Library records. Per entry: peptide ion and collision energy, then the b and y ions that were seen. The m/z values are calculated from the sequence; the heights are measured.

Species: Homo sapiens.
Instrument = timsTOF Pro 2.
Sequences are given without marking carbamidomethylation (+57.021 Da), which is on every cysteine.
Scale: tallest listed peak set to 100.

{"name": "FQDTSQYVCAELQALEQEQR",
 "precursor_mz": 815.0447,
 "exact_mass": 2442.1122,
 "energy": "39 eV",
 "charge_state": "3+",
 "msms": [[276.1343, 30.5, "b2"], [391.1612, 13.6, "b3"], [401.7063, 77.0, "y6^2"], [432.2201, 23.9, "y3"], [437.2249, 66.7, "y7^2"], [492.2089, 48.4, "b4"], [560.2787, 32.9, "y4"], [579.2409, 37.1, "b5"], [689.3213, 55.4, "y5"], [707.2995, 53.0, "b6"], [787.3856, 20.7, "y13^2"], [802.4053, 71.8, "y6"], [870.3629, 50.2, "b7"], [873.4424, 100.0, "y7"], [969.4312, 32.4, "b8"], [1001.5010, 82.2, "y8"], [1114.5851, 21.1, "y9"], [1129.4619, 45.1, "b9"], [1243.6277, 39.0, "y10"], [1314.6648, 31.0, "y11"], [1329.5416, 37.1, "b11"], [1474.6954, 27.2, "y12"]]}

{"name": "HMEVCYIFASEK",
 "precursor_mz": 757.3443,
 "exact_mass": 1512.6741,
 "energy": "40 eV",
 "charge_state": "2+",
 "msms": [[269.1067, 94.5, "b2"], [363.1874, 97.3, "y3"], [398.1493, 100.0, "b3"], [434.2245, 65.1, "y4"], [497.2177, 50.0, "b4"], [581.2930, 45.9, "y5"], [657.2484, 41.1, "b5"], [694.3770, 75.3, "y6"], [820.3116, 57.5, "b6"], [857.4404, 33.6, "y7"], [933.3958, 79.4, "b7"], [1017.4710, 30.1, "y8"], [1080.4641, 50.0, "b8"], [1116.5394, 61.6, "y9"], [1151.5012, 43.1, "b9"], [1245.5820, 39.0, "y10"], [1367.5759, 49.3, "b11"], [1376.6224, 93.2, "y11"]]}

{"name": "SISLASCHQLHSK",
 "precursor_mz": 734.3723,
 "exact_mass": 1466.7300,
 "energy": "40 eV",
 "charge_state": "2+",
 "msms": [[371.2037, 63.5, "y3"], [401.2395, 86.5, "b4"], [472.2766, 55.6, "b5"], [612.3464, 42.8, "y5"], [749.4053, 100.0, "y6"], [856.3982, 57.1, "b8"], [909.4360, 49.2, "y7"], [984.4567, 99.2, "b9"], [996.4680, 76.2, "y8"], [1067.5051, 39.7, "y9"], [1180.5891, 43.7, "y10"], [1234.5997, 31.7, "b11"], [1267.6212, 79.3, "y11"]]}

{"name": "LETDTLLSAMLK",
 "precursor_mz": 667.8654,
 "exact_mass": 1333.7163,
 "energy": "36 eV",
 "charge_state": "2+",
 "msms": [[549.3065, 62.5, "y5"], [560.2562, 83.8, "b5"], [662.3906, 100.0, "y6"], [673.3403, 56.1, "b6"], [775.4746, 16.2, "y7"], [876.5223, 45.7, "y8"], [991.5493, 22.0, "y9"], [1092.5969, 46.2, "y10"]]}